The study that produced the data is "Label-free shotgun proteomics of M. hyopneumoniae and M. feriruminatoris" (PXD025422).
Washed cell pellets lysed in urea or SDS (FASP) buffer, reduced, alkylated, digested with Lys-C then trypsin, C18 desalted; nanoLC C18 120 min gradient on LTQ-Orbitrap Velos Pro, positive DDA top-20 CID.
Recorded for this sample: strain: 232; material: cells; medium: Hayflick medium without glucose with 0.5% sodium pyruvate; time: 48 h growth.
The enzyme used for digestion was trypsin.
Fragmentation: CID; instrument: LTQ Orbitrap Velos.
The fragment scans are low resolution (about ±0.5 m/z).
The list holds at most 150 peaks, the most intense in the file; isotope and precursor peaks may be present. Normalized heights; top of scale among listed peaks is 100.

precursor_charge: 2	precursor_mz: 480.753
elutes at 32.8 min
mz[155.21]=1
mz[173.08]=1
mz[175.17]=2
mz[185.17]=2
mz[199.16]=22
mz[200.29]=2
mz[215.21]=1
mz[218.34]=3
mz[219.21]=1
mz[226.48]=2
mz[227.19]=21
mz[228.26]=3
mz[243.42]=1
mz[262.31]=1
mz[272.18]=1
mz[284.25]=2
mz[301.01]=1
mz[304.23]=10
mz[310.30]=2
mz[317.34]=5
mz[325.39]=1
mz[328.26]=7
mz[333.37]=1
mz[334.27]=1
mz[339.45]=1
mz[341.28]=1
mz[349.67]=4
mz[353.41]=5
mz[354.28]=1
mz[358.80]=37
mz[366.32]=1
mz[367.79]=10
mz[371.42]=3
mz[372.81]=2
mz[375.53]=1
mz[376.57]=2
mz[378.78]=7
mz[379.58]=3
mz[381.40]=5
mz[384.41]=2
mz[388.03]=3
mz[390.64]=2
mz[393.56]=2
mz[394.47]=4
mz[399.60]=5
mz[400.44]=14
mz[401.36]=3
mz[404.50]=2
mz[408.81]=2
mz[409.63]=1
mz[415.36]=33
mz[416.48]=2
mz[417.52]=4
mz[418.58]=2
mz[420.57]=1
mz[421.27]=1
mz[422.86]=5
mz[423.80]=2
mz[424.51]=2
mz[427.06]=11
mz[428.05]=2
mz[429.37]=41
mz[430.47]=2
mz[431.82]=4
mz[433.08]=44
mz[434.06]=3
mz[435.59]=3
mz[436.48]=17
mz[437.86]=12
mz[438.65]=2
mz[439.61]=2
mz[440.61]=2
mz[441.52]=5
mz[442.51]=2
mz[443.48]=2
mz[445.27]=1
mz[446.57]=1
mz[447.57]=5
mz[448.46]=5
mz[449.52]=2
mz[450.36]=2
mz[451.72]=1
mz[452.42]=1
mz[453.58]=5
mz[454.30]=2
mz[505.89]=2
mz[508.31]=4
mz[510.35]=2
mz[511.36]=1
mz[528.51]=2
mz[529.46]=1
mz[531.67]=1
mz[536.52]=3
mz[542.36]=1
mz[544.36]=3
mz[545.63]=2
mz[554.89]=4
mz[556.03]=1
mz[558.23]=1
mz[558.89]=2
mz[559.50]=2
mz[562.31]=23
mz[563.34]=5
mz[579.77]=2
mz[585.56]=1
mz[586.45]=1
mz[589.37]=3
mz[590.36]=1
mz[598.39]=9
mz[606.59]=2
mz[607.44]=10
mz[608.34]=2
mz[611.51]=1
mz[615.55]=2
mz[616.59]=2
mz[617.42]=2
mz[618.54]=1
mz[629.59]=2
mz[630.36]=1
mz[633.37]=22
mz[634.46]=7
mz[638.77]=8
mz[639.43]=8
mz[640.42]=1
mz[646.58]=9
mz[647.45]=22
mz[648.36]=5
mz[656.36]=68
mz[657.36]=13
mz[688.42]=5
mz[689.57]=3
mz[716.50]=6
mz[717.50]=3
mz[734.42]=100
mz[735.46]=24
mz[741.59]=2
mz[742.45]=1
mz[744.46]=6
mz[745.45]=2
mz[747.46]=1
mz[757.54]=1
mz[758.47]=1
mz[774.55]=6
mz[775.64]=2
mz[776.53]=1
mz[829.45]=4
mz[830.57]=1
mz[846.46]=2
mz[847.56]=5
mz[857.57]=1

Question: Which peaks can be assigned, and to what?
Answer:
m/z 175.17: y(1)
m/z 199.16: a(2)
m/z 227.19: b(2)
m/z 304.23: y(2)
m/z 328.26: b(3)
m/z 358.80: y(6)-H2O 2+
m/z 367.79: y(6) 2+
m/z 381.40: b(4)-H2O
m/z 433.08: y(3)
m/z 434.06: y(3) M+1
m/z 544.36: y(4)-H2O
m/z 562.31: y(4)
m/z 563.34: y(4) M+1
m/z 633.37: y(5)
m/z 634.46: y(5) M+1
m/z 639.43: b(6)-H2O
m/z 640.42: b(6)-H2O M+1
m/z 734.42: y(6)
m/z 735.46: y(6) M+1
m/z 829.45: y(7)-H2O
m/z 830.57: y(7)-H2O M+1
m/z 847.56: y(7)

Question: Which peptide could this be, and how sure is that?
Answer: LLTAEEER (confidence 99%)

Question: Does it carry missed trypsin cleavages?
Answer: The peptide contains none.

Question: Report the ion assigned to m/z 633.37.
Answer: m/z 633.37, ion y(5), the last 5 residues (AEEER), charge 1+.

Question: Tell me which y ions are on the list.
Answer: y1, y2, y3, y4, y5, y6 and y7.